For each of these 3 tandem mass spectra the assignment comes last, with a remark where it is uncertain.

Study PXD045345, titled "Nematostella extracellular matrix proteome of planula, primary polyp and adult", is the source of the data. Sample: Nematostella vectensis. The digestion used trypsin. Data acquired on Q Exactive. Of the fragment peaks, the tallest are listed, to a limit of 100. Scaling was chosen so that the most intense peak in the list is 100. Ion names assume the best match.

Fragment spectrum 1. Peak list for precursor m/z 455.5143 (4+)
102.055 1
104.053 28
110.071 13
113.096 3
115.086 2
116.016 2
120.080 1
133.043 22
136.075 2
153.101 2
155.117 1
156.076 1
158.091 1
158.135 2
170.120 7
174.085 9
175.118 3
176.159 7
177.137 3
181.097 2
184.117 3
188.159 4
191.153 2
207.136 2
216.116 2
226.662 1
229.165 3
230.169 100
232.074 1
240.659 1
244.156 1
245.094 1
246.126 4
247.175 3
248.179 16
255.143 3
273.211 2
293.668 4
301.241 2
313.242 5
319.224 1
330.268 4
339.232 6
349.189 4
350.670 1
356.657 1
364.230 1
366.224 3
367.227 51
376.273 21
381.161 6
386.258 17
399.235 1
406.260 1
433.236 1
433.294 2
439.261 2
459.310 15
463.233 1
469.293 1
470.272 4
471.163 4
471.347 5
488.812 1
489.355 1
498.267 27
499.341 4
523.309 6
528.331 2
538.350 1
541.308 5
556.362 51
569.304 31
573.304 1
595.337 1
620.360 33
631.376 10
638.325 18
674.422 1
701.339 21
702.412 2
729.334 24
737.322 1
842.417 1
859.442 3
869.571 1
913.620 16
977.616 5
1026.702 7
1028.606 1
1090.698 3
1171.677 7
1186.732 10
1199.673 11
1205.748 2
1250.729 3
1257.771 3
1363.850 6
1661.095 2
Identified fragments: tag ion = 230.169, b1 = 367.227, y3-64 = 556.362, y3 = 620.360, b3 = 569.304, imm M = 104.053, b2 = 498.267, b4 = 729.334, imm C(cam) = 133.043, a4 = 701.339, y1 = 376.273, y4-64 = 913.620, y2-64 = 459.310, imm H = 110.071, b6 = 1199.673, y6-64 = 1186.732, int. C[+57.0215]LK[+229.1629] = 631.376, y5-64 = 1026.702, a6 = 1171.677, y2 = 523.309, a1 = 339.232, a3 = 541.308, y4 = 977.616, a2 = 470.272, b1^2 = 184.117, y7-64 = 1257.771, y5 = 1090.698, y6 = 1250.729, int. AC[+57.0215]LK[+229.1629] = 702.412, b5 = 842.417
Peptide call: [+229.1629]-HMAC[+57.0215]LK[+229.1629]PM[+15.9949]K[+229.1629] 0.98

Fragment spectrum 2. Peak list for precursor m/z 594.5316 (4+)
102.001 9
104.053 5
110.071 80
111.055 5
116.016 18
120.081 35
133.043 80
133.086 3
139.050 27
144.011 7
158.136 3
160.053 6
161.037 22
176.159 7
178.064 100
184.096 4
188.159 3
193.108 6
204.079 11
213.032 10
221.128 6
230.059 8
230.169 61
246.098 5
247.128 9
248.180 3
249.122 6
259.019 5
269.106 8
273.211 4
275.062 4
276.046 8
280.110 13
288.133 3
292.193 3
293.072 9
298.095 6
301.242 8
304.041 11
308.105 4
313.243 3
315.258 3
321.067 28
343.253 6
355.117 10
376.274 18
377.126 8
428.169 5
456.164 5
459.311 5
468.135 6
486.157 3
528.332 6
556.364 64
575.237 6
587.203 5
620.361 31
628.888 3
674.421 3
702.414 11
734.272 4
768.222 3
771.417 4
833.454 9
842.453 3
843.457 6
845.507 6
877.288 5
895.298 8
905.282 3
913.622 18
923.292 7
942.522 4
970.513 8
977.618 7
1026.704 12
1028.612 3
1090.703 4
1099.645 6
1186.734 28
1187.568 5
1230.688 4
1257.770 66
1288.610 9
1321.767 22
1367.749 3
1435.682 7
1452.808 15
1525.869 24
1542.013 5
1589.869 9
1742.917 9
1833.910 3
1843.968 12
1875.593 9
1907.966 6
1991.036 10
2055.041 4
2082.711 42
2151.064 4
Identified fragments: imm H = 110.071, a1 = 133.043, y7-64 = 1257.770, y3-64 = 556.364, tag ion = 230.169, imm F = 120.081, y3 = 620.361, y6-64 = 1186.734, b2 = 321.067, y9-64 = 1525.869, y7 = 1321.767, y4-64 = 913.622, y1 = 376.274, y8 = 1452.808, y12-64 = 1843.968, y5-64 = 1026.704, int. AC[+57.0215]LK[+229.1629] = 702.414, y13-64 = 1991.036, int. GC[+57.0215]H = 355.117, y9 = 1589.869, y11-64 = 1742.917, a2 = 293.072, a7 = 895.298, y4 = 977.618, b7 = 923.292, b3 = 468.135, y12 = 1907.966, imm M = 104.053, y2-64 = 459.311, int. TGC[+57.0215]H = 456.164, y13 = 2055.041, y14-64 = 2151.064, y5 = 1090.703, b6-18 = 768.222, int. GC[+57.0215]HM = 486.157, b7-18 = 905.282
Peptide call: C[+57.0215]C[+57.0215]FTGC[+57.0215]HMAC[+57.0215]LK[+229.1629]PM[+15.9949]K[+229.1629] 0.75; C[+57.0215]C[+57.0215]FTGC[+57.0215]HMAC[+57.0215]LK[+229.1629]P[+15.9949]MK[+229.1629] 0.25
Localization is not certain.

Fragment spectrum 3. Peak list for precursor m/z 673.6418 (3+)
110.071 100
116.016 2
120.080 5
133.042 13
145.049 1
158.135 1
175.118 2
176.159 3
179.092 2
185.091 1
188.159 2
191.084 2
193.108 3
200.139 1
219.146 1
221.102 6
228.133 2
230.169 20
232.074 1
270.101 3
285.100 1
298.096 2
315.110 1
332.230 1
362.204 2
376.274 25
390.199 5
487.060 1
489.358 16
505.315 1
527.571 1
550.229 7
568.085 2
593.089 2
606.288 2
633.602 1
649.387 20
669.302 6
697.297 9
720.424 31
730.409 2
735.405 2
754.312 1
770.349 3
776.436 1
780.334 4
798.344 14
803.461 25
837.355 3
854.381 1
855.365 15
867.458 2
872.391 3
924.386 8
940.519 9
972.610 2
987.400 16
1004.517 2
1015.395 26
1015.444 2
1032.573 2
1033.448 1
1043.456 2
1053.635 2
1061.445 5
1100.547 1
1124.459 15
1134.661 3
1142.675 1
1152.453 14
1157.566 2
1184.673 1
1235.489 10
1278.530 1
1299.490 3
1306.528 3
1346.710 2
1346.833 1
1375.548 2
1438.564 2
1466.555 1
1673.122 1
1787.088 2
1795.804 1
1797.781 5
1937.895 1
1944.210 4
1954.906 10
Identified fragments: imm H = 110.071, y4 = 720.424, b6 = 1015.395, y1 = 376.274, y5-64 = 803.461, tag ion = 230.169, y3 = 649.387, y2 = 489.358, a6 = 987.400, a7 = 1124.459, b5 = 855.365, b7 = 1152.453, b4 = 798.344, imm C(cam) = 133.042, b8-64 = 1235.489, y6-64 = 940.519, b3 = 697.297, b2 = 550.229, a3 = 669.302, b1 = 390.199, imm F = 120.080, b4-18 = 780.334, b9-64 = 1306.528, b5-18 = 837.355, a4 = 770.349, b8 = 1299.490, int. C[+57.0215]H-28 = 270.101, y5 = 867.458, a1 = 362.204, y6 = 1004.517, int. C[+57.0215]H = 298.096, y8-64 = 1157.566, int. HM[+15.9949] = 285.100, b10-64 = 1466.555, int. AC[+57.0215] = 232.074, y7-64 = 1100.547
Peptide call: [+229.1629]-C[+57.0215]C[+57.0215]FTGC[+57.0215]HM[+15.9949]AC[+57.0215]LK[+229.1629] 0.99